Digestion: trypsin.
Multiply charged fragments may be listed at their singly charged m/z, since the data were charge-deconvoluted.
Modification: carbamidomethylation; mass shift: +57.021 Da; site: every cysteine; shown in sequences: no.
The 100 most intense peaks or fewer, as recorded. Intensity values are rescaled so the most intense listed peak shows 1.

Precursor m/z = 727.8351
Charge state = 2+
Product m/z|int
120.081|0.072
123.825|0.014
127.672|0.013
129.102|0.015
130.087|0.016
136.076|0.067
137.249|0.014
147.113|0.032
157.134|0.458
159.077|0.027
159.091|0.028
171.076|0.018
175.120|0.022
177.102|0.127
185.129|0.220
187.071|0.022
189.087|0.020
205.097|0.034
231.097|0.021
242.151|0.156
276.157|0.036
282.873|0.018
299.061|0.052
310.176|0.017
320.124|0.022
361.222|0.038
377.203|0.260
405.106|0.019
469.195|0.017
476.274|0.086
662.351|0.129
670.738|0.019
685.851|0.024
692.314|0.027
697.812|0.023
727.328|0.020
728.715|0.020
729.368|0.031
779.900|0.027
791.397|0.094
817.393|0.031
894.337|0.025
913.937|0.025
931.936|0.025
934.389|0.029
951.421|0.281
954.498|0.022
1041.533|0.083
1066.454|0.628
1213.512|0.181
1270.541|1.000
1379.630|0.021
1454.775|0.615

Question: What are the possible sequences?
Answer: ALGFDCEWVTEK
P(correct): 99%

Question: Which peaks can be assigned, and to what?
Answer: y10+ 1270.541, y8+ 1066.454, a2+ 157.134, y7+ 951.421, y3+ 377.203, b2+ 185.129, y9+ 1213.512, b3+ 242.151, y5+ 662.351, internal GF-CO 177.102, y6+ 791.397, y4+ 476.274, F immonium 120.081, y2+ 276.157, internal GF 205.097, y1+ 147.113, y7-NH3+ 934.389, W immonium 159.091, y11++ 692.314, internal GFD 320.124, internal TE 231.097, internal DCE 405.106, y1-NH3+ 130.087, y1-H2O+ 129.102

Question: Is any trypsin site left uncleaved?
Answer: It has none.